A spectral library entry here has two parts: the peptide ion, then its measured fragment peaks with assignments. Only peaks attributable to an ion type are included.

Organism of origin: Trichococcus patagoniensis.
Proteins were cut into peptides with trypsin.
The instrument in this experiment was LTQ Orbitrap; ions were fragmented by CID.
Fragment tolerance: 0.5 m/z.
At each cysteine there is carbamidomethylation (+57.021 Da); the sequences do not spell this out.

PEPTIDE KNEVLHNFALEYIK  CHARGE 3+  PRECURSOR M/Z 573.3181
418.36 22 b7^2
491.94 24 b8^2
584.29 15 b5 or b10^2
665.22 13 y5
674.06 5 y11^2
736.21 12 y6
738.49 18 y12^2
795.55 100 y13^2
883.24 20 y7
997.41 23 y8
1134.30 6 y9
Confidence in the match: 99%